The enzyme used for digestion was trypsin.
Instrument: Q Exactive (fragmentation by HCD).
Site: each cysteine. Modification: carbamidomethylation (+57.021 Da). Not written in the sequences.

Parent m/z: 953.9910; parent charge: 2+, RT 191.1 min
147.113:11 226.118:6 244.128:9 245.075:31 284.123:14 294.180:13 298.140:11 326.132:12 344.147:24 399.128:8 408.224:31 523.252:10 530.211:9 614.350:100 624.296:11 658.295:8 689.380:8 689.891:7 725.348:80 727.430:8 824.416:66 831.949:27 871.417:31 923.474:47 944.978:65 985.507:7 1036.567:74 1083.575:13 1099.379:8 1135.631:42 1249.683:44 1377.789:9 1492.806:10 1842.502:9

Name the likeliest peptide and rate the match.
* EDVADKNVLVVTTDNFK | confident

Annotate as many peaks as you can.
147.113 = y1; 244.128 = internal DK; 245.075 = b2; 294.180 = y2; 326.132 = b3-H2O; 344.147 = b3; 408.224 = y3; 523.252 = y4; 530.211 = b5; 624.296 = y5; 658.295 = b6; 689.380 = y12^2; 725.348 = y6; 824.416 = y7; 831.949 = y15^2; 871.417 = b8; 923.474 = y8; 944.978 = p-H2O^2; 1036.567 = y9; 1083.575 = b10; 1135.631 = y10; 1249.683 = y11; 1377.789 = y12; 1492.806 = y13

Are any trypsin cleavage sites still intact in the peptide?
It contains 1, located after K6.

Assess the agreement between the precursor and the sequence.
m/z calculated: 953.9915. Resulting error: -0.5 ppm.